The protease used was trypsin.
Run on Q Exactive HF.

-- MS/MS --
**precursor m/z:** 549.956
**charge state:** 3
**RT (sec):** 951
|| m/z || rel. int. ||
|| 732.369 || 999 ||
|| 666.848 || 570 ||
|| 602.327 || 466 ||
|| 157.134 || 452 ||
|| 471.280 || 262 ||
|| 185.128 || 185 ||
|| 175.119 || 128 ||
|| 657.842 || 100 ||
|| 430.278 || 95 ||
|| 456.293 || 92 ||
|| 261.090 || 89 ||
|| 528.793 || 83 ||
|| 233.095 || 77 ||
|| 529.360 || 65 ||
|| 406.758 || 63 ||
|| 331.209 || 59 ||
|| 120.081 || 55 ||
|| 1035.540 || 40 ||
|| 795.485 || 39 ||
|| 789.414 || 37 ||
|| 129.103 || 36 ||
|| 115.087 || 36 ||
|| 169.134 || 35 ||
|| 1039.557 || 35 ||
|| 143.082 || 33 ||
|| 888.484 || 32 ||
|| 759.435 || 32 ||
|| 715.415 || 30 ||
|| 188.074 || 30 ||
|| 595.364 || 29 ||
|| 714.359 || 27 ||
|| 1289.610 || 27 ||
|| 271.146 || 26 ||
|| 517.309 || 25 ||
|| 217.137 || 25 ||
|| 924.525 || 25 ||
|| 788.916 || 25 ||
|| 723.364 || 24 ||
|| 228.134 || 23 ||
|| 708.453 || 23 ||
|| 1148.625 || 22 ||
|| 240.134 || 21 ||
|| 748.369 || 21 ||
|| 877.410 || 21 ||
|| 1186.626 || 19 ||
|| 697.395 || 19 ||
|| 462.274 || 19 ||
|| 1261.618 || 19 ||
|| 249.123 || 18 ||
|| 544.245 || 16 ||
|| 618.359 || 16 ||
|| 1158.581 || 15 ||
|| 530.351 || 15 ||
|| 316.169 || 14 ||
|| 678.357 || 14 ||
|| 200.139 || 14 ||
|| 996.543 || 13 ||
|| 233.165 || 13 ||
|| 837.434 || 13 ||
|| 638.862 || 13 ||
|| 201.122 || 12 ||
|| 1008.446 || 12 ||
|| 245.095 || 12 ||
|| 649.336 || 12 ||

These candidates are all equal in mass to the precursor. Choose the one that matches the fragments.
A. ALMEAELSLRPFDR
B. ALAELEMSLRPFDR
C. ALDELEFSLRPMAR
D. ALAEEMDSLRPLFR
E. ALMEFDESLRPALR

Final answer: E, ALMEFDESLRPALR. The counts of b and y ions that match are 7 for A, 4 for B, 4 for C, 4 for D and 12 for E.

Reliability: very strong
Fragment assignments: 120.081 (immonium F), 157.134 (a2), 175.119 (y1), 185.128 (b2), 201.122 (int(SL)), 233.095 (int(ME-CO)), 261.090 (int(ME)), 316.169 (b3), 406.758 (y7^2), 456.293 (y4), 462.274 (y8-H2O^2), 471.280 (y8^2), 528.793 (y9^2), 595.364 (y5-NH3), 602.327 (y10^2), 657.842 (y11-H2O^2), 666.848 (y11^2), 708.453 (y6-NH3), 723.364 (y12-H2O^2), 732.369 (y12^2), 788.916 (y13^2), 789.414 (y13^2 iso1), 795.485 (y7-NH3), 924.525 (y8-NH3), 1039.557 (y9-NH3), 1186.626 (y10-NH3), 1261.618 (a11), 1289.610 (b11)
Looks chimeric with: AAVEKLFETEVVGVR, 3+, precursor 549.64. Ions: 143.082 (b2), 331.209 (y3), 430.278 (y4), 759.435 (b7), 888.484 (b8), 1035.540 (y9), 1148.625 (y10)